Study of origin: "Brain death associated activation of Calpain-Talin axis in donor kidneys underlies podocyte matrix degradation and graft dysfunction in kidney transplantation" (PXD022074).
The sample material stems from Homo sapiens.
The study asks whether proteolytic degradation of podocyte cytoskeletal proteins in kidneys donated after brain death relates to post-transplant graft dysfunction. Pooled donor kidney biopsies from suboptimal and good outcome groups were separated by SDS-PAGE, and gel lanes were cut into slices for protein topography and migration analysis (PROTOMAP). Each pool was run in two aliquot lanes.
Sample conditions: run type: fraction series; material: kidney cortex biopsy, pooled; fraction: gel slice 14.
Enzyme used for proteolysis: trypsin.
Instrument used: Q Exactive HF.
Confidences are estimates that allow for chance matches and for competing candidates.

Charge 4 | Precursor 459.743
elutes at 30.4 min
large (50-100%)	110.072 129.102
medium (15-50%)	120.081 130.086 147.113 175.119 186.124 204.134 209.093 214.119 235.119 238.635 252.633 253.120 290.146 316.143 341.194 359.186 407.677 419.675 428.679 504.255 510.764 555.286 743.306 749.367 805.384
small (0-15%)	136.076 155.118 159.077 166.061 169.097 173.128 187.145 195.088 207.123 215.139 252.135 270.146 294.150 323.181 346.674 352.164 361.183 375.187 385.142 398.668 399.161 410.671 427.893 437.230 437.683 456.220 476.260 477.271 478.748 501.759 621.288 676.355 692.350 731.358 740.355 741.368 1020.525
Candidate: (+26.02)-DKPHVNVGTIGHVDHGK
Confidence: fairly high, 85%
Modified residues: an acetaldehyde adduct on the N-terminus
Cleavages seen: 12 of 16
Protein: Elongation factor Tu, mitochondrial (TUFM, P49411)
Location: 57-73
Species: Homo sapiens
Stretches of unproven order: D1-K2, P3-H4, V5-N6, T9-I10
Annotated peaks:
  110.07 imm(H)
  129.10 y(1)-18
  186.12 y(2)-18
  341.19 y(3)
  504.26 b(4)
  359.19 b(6)^2
  235.12 internal PH
  749.37 y(7)
  147.11 y(1)
  130.09 y(1)-17
  510.76 y(10)^2
  204.13 y(2)
  252.63 b(4)^2
  214.12 internal VN
  253.12 b(2)-17
  555.29 y(5)
  346.67 y(6)^2
  456.22 y(4)
  1020.53 y(10)
  476.26 a(4)
  215.14 internal TI
  478.75 b(9)-18^2
  195.09 internal GH
  207.12 internal PH-28
  692.35 y(6)
  270.15 b(2)
  323.18 y(3)-18
  375.19 y(7)^2
  731.36 y(7)-18
  501.76 y(10)-18^2
  437.23 b(8)^2
  187.15 internal TI-28
  252.14 b(2)-18
  427.89 b(12)^3
  352.16 internal HVD
  159.08 internal GT